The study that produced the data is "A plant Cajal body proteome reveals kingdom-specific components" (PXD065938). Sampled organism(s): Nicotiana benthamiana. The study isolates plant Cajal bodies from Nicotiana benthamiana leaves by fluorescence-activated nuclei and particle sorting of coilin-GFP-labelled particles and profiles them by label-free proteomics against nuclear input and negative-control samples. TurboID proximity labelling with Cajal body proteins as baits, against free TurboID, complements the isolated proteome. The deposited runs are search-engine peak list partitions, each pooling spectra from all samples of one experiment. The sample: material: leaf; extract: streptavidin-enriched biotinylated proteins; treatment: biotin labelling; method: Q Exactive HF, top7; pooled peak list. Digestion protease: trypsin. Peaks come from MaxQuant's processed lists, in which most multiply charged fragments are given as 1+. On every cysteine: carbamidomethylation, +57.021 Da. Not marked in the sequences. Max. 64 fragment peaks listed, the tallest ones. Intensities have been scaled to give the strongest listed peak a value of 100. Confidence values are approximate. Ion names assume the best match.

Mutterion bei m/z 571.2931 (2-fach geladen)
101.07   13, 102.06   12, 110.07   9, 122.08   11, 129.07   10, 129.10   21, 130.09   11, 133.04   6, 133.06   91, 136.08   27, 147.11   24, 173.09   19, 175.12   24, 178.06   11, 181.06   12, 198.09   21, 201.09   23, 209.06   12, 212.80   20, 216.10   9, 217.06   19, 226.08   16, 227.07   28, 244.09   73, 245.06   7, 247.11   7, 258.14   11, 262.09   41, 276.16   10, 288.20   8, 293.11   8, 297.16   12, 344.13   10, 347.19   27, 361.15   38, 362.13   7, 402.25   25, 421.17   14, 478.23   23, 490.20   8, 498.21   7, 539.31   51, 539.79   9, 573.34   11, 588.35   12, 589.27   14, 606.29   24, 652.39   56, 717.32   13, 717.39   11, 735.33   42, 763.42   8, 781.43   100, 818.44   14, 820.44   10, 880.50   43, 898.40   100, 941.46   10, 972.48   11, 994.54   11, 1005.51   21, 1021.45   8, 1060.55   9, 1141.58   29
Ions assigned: 175.12 [y1 +R], 288.20 [y2 +I], 402.25 [y3 +N], 539.31 [y4 +H], 652.39 [y5 +L], 781.43 [y6 +E], 880.50 [y7 +V], 994.54 [y8 +N], 262.09 [b2 +M[Oxidation]N], 361.15 [b3 +V], 490.20 [b4 +E], 763.42 [y6-18], 198.09 [b2-64], 245.06 [b2-17], 297.16 [b3-64], 344.13 [b3-17], 1141.58 [parent], 102.06 [imm E], 110.07 [imm H]
Peptide: M[Oxidation]NVELHNIR (prob. 0.99)
Modified residues: oxidation on M1
Chemical formula: C47H80N16O15S
Theoretical neutral mass: 1140.5710 Da
Error: +0.6 ppm
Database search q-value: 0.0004
Order not shown by the fragments: none